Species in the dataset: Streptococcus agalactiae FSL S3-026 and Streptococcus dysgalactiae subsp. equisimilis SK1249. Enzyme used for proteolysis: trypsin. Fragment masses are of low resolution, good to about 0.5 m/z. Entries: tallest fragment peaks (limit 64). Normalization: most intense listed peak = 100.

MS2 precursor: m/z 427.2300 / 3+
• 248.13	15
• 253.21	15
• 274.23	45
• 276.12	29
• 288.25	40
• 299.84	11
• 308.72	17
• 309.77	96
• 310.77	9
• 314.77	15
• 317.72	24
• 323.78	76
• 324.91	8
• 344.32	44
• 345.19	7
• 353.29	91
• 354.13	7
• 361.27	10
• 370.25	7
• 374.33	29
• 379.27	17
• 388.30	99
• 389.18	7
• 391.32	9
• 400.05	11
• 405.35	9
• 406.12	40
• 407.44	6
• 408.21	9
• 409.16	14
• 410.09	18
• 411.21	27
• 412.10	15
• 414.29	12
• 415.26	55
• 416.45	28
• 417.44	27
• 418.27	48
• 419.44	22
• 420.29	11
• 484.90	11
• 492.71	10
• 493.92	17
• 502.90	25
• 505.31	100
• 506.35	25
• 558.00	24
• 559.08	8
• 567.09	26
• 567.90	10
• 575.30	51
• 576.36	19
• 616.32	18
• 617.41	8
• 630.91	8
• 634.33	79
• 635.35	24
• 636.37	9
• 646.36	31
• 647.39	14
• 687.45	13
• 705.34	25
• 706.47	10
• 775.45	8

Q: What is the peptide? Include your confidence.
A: LYEVEAYHKK (prob. 99%)

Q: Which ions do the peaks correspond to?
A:
m/z 288.25: y4^2
m/z 317.72: b5^2
m/z 323.78: y5^2
m/z 344.32: b6-H2O^2
m/z 353.29: b6^2
m/z 388.30: y6^2
m/z 406.12: b3
m/z 505.31: b4
m/z 506.35: b4+i
m/z 575.30: y4
m/z 576.36: y4+i
m/z 616.32: b5-H2O
m/z 617.41: b5-H2O+i
m/z 634.33: b5
m/z 635.35: b5+i
m/z 646.36: y5
m/z 647.39: y5+i
m/z 705.34: b6
m/z 706.47: b6+i
m/z 775.45: y6

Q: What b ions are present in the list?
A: b3, b4, b5 and b6.

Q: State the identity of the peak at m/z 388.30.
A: What appears at m/z 388.30 is y6^2, namely the last 6 residues (EAYHKK), charge 2+.